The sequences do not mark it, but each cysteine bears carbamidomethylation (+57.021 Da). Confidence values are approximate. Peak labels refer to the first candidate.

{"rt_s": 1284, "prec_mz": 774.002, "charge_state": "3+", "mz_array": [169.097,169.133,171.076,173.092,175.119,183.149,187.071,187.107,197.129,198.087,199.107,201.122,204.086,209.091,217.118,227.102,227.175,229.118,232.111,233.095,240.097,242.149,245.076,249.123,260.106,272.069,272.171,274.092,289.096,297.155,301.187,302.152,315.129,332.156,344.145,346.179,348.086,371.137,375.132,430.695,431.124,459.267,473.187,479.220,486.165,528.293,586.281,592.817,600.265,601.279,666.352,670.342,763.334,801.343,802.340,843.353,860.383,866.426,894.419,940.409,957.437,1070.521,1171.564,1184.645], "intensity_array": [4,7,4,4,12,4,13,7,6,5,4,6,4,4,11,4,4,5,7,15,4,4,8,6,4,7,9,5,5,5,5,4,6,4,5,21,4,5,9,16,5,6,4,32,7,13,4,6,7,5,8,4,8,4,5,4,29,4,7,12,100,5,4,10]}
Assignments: y1 +R at 175.119, y4 +CHQ at 600.265, y5 +Y at 763.334, y6 +P at 860.383, y6++ at 430.695, y7 +P at 957.437, y7++ at 479.220, y8 +I at 1070.521, y9 +T at 1171.564, y9++ at 586.281, y6-NH3 at 843.353, y7-NH3 at 940.409, b2-H2O at 240.097, internal DI-CO at 201.122, internal DI at 229.118, internal CV-CO at 232.111, internal DE at 245.076, internal CV at 260.106, internal QC at 289.096, internal DID at 344.145, internal CVD at 375.132, internal DIDE at 473.187
Best candidate: EQCVDIDECTIPPYCHQR
Posterior probability: 0.90
Calculated monoisotopic mass: 2318.9718 Da; Cleavages seen: 7 of 17; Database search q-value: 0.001; Source protein: EGF-containing fibulin-like extracellular matrix protein 1 (EFEMP1, Q12805); Position in protein: 210-227; Taxon: Homo sapiens; Cleavage: one end was not made by the enzyme

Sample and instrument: Sample organism: Homo sapiens. Enzyme: trypsin. Spectra were acquired by HCD fragmentation; the instrument was Q Exactive.